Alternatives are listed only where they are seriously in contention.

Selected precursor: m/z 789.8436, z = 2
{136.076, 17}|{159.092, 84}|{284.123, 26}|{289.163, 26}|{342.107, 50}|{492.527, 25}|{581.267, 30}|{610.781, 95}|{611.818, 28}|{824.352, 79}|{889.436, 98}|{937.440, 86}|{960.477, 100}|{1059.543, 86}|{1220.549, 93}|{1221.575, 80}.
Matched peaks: 289.163 (y3), 581.267 (y5), 824.352 (y7), 937.440 (y8), 1220.549 (y11), 610.781 (y11^2), 284.123 (int. DPA), 136.076 (imm(Y)), 159.092 (imm(W))
Suggested sequence: WGDPADLQDYEGGR - fairly high, 90%
Elemental formula: C68H95N19O25; Calculated mass: 1577.6746 Da; Precursor mass error: -1.3 ppm; Backbone bonds with an ion: 5 of 13; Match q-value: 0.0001; Protein: Thioredoxin domain-containing protein (THAPSDRAFT_37338, B8CCS4); Residues: 93-106; Observed mass: 1577.673 Da; Stretches of unproven order: W1-D3, P4-D6, Q8-D9, Y10-E11, G12-R14

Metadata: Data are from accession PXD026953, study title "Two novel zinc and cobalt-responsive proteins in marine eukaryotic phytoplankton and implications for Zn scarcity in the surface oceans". The sample: organism: Thalassiosira pseudonana; strain: CCMP1335; material: whole cells; treatment: zinc added (no cobalt); time: log phase; medium: EDTA-buffered trace metal seawater medium. Proteins were cut into peptides with trypsin. The data come from Q Exactive.